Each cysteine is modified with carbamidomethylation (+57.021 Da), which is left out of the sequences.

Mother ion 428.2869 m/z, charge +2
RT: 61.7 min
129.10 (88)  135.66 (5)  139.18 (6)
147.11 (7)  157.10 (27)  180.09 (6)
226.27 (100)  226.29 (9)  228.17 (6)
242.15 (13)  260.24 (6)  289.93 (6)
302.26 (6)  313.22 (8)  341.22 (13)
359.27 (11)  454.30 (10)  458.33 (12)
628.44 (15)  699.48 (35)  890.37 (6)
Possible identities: {"GVAGLVIVK": "confident"}
Chemical formula: C40H74N10O10
Mass error: +0.4 ppm
Share of listed intensity explained: 58%
Bond coverage: 5 of 8
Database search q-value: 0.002
Order not fixed by the main ion series: G1-V2, G4-L5, I7-V8
Identified fragments:
129.10 (88)(a2)  135.66 (5)(unknown)  139.18 (6)(unknown)
147.11 (7)(y1)  157.10 (27)(b2)  180.09 (6)(unknown)
226.27 (100)(unknown)  226.29 (9)(unknown)  228.17 (6)(y2-H2O)
242.15 (13)(int(AGL))  260.24 (6)(unknown)  289.93 (6)(unknown)
302.26 (6)(unknown)  313.22 (8)(unknown)  341.22 (13)(int(VAGL))
359.27 (11)(y3)  454.30 (10)(unknown)  458.33 (12)(y4)
628.44 (15)(y6)  699.48 (35)(y7)  890.37 (6)(unknown)

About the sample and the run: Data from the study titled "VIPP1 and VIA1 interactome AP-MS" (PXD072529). The study's record names Synechocystis sp. PCC 6803 and Chlamydomonas reinhardtii. Recorded for this sample: extract: co-immunoprecipitation eluate, in-gel trypsin digest. Proteins were cut into peptides with trypsin. Fragmentation mode: HCD.